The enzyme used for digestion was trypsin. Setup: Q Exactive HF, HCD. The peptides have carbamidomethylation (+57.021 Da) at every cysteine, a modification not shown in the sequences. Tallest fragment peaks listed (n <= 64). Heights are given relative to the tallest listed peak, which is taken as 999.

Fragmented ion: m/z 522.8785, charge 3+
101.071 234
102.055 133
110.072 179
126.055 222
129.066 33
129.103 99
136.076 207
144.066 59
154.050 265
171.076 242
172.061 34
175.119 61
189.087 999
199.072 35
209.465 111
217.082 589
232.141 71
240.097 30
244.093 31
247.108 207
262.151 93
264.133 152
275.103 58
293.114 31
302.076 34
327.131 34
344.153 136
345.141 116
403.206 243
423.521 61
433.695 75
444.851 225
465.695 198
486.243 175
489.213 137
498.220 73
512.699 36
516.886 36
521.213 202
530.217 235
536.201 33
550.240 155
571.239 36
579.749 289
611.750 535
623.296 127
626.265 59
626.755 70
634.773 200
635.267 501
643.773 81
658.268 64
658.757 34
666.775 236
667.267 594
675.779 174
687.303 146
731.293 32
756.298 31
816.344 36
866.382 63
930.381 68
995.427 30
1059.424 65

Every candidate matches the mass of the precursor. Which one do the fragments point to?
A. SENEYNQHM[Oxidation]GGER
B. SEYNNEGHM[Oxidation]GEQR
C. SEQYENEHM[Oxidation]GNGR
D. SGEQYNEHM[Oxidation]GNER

Candidate C. Matched b and y ion counts: 3 for A, 3 for B, 15 for C and 1 for D.

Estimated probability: 0.99
Assignments: 189.087 = a2, 667.267 = y11-NH3 2+, 217.082 = b2, 611.750 = y10 2+, 579.749 = y10-CH4SO 2+, 403.206 = y4, 666.775 = y11-H2O 2+, 530.217 = y9 2+, 101.071 = Imm-Q, 136.076 = Imm-Y, 521.213 = y9-H2O 2+, 465.695 = y8 2+, 110.072 = Imm-H, 486.243 = y5-CH4SO, 675.779 = y11 2+, 550.240 = y5, 687.303 = y6, 344.153 = y6 2+, 102.055 = Imm-E, 345.141 = b3, 433.695 = y8-CH4SO 2+, 498.220 = y9-CH4SO 2+, 232.141 = y2, 930.381 = y8, 1059.424 = y9, 866.382 = y8-CH4SO, 175.119 = y1, 275.103 = int. YE-H2O, 816.344 = y7, 199.072 = b2-H2O, 327.131 = b3-H2O, 536.201 = int. YENE, 731.293 = y12-H2O 2+, 244.093 = int. EN, 293.114 = int. YE, 995.427 = y9-CH4SO